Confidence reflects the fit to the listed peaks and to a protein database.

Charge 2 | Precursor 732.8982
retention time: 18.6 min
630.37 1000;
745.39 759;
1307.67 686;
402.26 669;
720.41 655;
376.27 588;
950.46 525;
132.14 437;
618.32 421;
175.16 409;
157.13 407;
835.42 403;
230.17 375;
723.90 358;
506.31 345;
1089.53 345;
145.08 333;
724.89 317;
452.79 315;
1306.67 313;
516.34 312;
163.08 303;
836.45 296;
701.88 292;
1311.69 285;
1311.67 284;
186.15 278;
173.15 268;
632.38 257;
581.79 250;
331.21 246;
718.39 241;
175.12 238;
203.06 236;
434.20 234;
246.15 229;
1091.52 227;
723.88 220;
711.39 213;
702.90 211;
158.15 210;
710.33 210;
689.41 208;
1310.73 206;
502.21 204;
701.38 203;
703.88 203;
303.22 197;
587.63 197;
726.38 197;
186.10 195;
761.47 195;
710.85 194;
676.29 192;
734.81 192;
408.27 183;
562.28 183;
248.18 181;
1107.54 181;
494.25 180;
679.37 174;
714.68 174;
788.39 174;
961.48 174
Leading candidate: (+229.16)-TALDDSQEK(+229.16) - 99%
Modified residues: a TMT 6/10/11-plex tag on the N-terminus and a TMT 6/10/11-plex tag on K9; Calculated monoisotopic mass: 1463.7873 Da; Error: -3.7 ppm; Cleavages seen: 6 of 8; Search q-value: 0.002; Precursor neutral mass: 1463.782 Da; Termini: one end was not made by the enzyme
Assignments:
230.17 → tag ion
303.22 → a1
331.21 → b1
376.27 → y1
402.26 → b2
630.37 → b4
720.41 → y4
723.90 → precursor-18^2+
745.39 → b5
835.42 → y5
950.46 → y6
1089.53 → b8

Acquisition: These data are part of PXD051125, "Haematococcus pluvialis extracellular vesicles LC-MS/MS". The study profiles the proteins of extracellular vesicles isolated from the culture medium of the microalga Haematococcus pluvialis at three growth stages (green vegetative motile, green nonmotile, red nonmotile cyst), grown under high light and sodium acetate stress. Two biological replicates per stage were TMT-labelled, pooled, and fractionated by HPLC before LC-MS/MS. Sample conditions: organism: Haematococcus pluvialis; material: extracellular vesicles from culture medium; treatment: high light (350 µmol/m2/s) and sodium acetate (45 mM) stress; extract: exosome protein extraction kit, tryptic peptides; method: TMT labelling, HPLC fractionation, LC-MS/MS. The proteins had been digested by trypsin.